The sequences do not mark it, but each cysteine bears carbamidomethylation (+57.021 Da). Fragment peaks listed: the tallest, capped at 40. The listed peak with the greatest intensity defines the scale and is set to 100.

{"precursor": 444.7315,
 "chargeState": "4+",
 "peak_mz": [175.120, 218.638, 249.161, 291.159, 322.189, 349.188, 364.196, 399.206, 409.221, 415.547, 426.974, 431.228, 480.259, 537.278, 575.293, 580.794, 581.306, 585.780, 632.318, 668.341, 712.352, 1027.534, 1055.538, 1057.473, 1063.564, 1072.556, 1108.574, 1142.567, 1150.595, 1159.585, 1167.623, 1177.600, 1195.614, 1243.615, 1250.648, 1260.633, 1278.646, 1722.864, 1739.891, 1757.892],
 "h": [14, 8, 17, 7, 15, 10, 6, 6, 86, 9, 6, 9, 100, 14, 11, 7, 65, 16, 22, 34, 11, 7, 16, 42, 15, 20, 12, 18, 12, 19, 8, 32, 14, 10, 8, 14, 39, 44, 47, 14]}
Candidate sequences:
- KVAHSDKPGSTSTASFR, 90%
Modified residues: none
Monoisotopic mass: 1774.8962 Da
Matched intensity: 51%
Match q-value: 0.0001
Taxon: Homo sapiens
Order not fixed by the main ion series: K1-H4, S5-T11
What each peak is: y1 175.120, b4^2+ 218.638, y5^2+ 291.159, y2 322.189, b12^3+ 399.206, y3 409.221, y4 480.259, y5 581.306, y6 668.341, b11 1108.574, a12 1167.623, b12-18 1177.600, b12 1195.614, b13-18 1278.646

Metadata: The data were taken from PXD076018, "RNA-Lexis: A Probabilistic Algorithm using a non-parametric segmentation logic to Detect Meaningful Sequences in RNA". The origin of the sample is Homo sapiens. The peptides come from proteins digested with trypsin. Spectra from Orbitrap Exploris 480. Peaks come from MaxQuant's processed lists, in which most multiply charged fragments are given as 1+.